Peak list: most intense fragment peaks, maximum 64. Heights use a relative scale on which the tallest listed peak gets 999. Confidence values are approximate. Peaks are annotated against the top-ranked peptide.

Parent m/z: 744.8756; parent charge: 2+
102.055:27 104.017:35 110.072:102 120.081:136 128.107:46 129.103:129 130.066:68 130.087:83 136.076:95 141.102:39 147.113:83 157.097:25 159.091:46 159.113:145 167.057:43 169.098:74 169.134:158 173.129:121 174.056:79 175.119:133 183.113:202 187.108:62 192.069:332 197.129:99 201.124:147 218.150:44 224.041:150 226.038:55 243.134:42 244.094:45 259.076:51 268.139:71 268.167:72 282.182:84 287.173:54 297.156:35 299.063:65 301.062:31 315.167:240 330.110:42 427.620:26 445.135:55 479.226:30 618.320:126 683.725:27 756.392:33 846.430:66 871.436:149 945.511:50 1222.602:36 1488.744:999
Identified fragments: 1488.744 precursor, 871.436 b7, 120.081 immonium F, 175.119 y1, 618.320 y5, 268.139 b2, 846.430 y7, 945.511 y8, 756.392 b6, 102.055 immonium E
Proposed peptide: [-17.0265]-QRFEVIDSENLR (0.90)
Modifications: cyclisation to pyroglutamate on the N-terminus | Molecular formula: C64H101N19O22 | Calculated monoisotopic mass: 1487.7369 Da | Precursor mass error: -0.1 ppm | Bond coverage: 6 of 11 | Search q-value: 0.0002 | Source protein: Protein translocase subunit SecA (secA, P28366) | Residues: 613-624 | Protein's organism: Bacillus subtilis | Observed mass: 1487.737 Da

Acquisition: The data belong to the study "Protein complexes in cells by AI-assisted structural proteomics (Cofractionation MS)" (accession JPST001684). Biological source: Bacillus subtilis subsp. subtilis str. 168. Recorded for this sample: strain: 168. The peptides result from digestion with trypsin. The instrument in this experiment was Q Exactive.